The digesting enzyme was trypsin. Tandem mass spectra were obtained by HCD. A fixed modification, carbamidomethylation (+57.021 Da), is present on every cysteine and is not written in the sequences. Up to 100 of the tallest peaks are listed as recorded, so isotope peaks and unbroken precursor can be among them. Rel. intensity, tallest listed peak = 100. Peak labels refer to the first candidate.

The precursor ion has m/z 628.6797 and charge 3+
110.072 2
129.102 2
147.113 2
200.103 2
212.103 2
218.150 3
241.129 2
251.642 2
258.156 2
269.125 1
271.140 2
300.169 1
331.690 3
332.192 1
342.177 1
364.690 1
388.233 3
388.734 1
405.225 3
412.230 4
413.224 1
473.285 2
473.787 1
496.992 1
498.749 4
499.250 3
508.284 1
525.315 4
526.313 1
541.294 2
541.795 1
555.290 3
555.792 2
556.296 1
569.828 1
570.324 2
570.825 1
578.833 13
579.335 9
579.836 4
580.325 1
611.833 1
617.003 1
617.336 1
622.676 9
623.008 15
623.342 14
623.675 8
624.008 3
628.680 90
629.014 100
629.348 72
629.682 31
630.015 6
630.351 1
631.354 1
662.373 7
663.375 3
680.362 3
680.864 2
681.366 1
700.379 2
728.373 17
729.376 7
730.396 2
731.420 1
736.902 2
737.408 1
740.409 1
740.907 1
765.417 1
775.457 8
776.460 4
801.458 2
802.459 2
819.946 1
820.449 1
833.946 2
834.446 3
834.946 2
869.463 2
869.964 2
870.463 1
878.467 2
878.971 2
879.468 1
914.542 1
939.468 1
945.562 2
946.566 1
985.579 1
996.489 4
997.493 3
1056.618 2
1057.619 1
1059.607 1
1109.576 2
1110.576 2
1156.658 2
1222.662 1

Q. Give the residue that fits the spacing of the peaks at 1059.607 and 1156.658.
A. The observed gap, 97.051, agrees with the residue mass of proline (P), 97.053.

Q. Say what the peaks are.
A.
147.113  y1 +K
218.150  y2 +A
412.230  y4 +GH
525.315  y5 +I
662.373  y6 +H
331.690  y6^2
775.457  y7 +L
388.233  y7^2
945.562  y9 +GI
473.285  y9^2
1059.607  y10 +N
1156.658  y11 +P
578.833  y11^2
740.409  y14^2 +PPE
258.156  b2 +TR
405.225  b3 +F
251.642  b4^2 +P
300.169  b5^2 +P
728.373  b6 +E
364.690  b6^2
939.468  b8 +PN
996.489  b9 +G
498.749  b9^2
1109.576  b10 +I
555.290  b10^2
1222.662  b11 +L
611.833  b11^2
680.362  b12^2 +H
736.902  b13^2 +I
765.417  b14^2 +G
833.946  b15^2 +H
869.463  b16^2 +A
129.102  y1-18
508.284  y5-17
570.324  y11-17^2
241.129  b2-17
700.379  a6
622.676  parent-18^3
623.008  parent-17^3
628.680  parent^3
212.103  PN internal
269.125  PNG internal
110.072  imm. H
332.192  y6^2 M+1
388.734  y7^2 M+1
473.787  y9^2 M+1
499.250  b9^2 M+1
526.313  y5 M+1
555.792  b10^2 M+1
556.296  b10^2 M+2
570.825  y11-17^2 M+1
579.335  y11^2 M+1
579.836  y11^2 M+2
623.342  parent-17^3 M+1
623.675  parent-17^3 M+2
624.008  parent-17^3 M+3
629.014  parent^3 M+1
629.348  parent^3 M+2
629.682  parent^3 M+3
663.375  y6 M+1
680.864  b12^2 M+1
681.366  b12^2 M+2
729.376  b6 M+1
737.408  b13^2 M+1
740.907  y14^2 M+1
776.460  y7 M+1
834.446  b15^2 M+1
834.946  b15^2 M+2
869.964  b16^2 M+1
870.463  b16^2 M+2
946.566  y9 M+1
997.493  b9 M+1
1110.576  b10 M+1

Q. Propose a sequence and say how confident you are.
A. TRFPPEPNGILHIGHAK
Reliability: very high

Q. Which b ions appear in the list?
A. b2, b3, b4, b5, b6, b8, b9, b10, b11, b12, b13, b14, b15 and b16.

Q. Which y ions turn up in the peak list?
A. y1, y2, y4, y5, y6, y7, y9, y10, y11 and y14.

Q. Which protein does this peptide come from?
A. Glutamine--tRNA ligase (QARS1, P47897), residues 266 to 282.

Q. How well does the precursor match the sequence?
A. +0.4 ppm, based on a calculated m/z of 628.6795.